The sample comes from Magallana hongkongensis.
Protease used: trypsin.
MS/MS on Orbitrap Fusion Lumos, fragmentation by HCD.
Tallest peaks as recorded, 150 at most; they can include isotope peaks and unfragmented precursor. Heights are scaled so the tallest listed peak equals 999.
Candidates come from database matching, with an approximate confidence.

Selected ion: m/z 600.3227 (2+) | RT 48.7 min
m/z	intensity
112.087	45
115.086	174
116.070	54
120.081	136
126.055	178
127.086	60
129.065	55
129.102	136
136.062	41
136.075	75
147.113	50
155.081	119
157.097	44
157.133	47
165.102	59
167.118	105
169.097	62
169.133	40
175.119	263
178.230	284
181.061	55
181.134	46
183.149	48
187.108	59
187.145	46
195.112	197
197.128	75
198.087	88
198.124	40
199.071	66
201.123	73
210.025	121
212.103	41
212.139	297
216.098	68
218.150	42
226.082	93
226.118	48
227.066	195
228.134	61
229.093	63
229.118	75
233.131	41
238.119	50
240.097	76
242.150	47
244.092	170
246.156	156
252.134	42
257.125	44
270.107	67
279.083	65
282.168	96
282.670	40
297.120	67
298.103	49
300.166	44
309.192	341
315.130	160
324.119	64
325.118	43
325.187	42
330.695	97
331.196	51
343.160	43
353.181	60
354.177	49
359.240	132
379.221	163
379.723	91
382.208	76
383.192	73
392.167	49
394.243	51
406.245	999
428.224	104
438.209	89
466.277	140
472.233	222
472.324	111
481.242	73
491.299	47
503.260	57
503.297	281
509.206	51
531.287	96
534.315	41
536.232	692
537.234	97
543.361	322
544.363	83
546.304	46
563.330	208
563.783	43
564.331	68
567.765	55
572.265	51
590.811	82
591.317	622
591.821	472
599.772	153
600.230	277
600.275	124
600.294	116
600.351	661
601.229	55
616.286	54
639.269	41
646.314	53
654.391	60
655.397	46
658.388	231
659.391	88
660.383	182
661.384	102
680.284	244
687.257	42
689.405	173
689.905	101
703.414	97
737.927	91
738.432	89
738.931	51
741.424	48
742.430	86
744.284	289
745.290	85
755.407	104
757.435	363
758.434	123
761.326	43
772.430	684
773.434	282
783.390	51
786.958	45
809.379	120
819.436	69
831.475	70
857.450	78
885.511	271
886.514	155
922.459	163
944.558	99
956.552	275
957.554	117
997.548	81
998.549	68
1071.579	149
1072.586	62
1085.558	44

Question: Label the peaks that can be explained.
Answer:
y1 +R	175.119
y2 +A	246.156
y3 +L	359.240
y4 +I	472.324
y5 +A	543.361
y6 +D	658.388
y7 +N	772.430
y8 +I	885.511
y9 +A	956.552
y10 +D	1071.579
b2 +QD	244.092
b3 +A	315.130
y7-NH3	755.407
b2-H2O	226.082
b2-NH3	227.066
b3-H2O	297.120
b3-NH3	298.103
b6-H2O	639.269
a2	216.098
prec-H2O^2	591.317
internal-IND	343.160
Imm-R-NH3	112.087
y5 isotope	544.363
prec-H2O^2 isotope	591.821
y6 isotope	659.391
y7 isotope	773.434
y8 isotope	886.514
y9 isotope	957.554
y10 isotope	1072.586

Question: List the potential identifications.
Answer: QDAINDAILAR
Probability: 99%